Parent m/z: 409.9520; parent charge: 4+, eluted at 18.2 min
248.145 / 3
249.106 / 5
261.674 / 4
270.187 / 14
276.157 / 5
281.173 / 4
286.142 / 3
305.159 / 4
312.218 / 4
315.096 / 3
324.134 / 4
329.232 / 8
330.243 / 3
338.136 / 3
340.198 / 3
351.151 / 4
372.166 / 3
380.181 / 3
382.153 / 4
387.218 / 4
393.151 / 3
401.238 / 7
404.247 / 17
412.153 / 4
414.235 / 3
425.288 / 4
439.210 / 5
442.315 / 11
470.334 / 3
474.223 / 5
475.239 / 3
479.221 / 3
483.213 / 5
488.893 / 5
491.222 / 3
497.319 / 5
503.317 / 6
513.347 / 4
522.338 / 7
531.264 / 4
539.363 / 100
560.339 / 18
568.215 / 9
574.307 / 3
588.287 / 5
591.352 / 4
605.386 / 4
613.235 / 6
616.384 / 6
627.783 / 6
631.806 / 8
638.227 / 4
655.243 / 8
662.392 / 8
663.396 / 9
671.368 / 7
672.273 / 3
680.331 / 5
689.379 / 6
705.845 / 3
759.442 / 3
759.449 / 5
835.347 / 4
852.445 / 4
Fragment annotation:
mz,ion
276.157,y(2)
387.218,y(3)-NH3
404.247,y(3)
475.239,y(8)-H2O²⁺
503.317,y(4)
560.339,y(5)
588.287,y(10)²⁺
631.806,y(11)²⁺
671.368,y(6)-H2O
689.379,y(6)
852.445,y(7)
Best match: INFSHADYEGVKEK [near certain, 99%]
Modified residues: none
Calculated monoisotopic mass: 1635.7893 Da
Precursor error: -6.3 ppm
Intensity explained: 19%
Cleavages seen: 8 of 13
Protein: Pyruvate kinase (NU08_0745, A0A444W269)
Position in protein: 36-49
Precursor neutral mass: 1635.779 Da
Residues whose order the peaks leave open: I1-F3, H5-D7, E13-K14

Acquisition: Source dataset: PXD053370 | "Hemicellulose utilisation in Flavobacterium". The material is from Flavobacterium sp. F52. Recorded for this sample: strain: DSM2064 (UW101); material: whole cells; medium: minimal A medium with glucose. The sample was digested using trypsin. Instrument: Orbitrap Fusion.